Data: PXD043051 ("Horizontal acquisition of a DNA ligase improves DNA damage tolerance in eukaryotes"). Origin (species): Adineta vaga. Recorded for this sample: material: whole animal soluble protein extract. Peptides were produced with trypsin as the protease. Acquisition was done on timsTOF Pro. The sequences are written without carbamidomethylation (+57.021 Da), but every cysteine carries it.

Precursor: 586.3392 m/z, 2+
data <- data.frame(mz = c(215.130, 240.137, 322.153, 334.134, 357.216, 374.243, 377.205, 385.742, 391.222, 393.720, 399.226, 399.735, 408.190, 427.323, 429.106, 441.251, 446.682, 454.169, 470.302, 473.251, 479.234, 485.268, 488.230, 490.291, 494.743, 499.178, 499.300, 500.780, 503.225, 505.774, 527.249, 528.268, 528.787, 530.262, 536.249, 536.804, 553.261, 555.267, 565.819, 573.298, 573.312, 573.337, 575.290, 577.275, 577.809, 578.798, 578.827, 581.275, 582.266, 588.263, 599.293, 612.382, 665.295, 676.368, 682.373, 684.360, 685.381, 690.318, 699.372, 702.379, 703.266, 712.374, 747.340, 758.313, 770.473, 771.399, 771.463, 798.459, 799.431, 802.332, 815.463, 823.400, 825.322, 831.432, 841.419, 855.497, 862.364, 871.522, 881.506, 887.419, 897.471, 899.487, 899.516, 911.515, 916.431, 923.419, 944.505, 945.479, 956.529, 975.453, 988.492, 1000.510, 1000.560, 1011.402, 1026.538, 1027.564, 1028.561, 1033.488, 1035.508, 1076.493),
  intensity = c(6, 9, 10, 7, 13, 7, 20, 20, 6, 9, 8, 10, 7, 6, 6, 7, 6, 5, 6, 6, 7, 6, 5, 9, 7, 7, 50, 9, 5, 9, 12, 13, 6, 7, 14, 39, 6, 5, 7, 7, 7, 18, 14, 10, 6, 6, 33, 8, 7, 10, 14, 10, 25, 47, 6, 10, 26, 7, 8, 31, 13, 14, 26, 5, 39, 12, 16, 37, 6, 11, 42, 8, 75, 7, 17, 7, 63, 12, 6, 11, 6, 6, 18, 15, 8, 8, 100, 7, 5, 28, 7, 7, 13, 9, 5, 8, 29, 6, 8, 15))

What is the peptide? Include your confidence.
1. VKELEAQINK (near certain)

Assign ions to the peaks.
374.243 [y3], 573.337 [y5], 702.379 [y6], 815.463 [y7], 944.505 [y8], 536.804 [y9^2], 357.216 [b3], 470.302 [b4], 911.515 [b8], 485.268 [y4-NH3], 684.360 [y6-H2O], 399.226 [y7-H2O^2]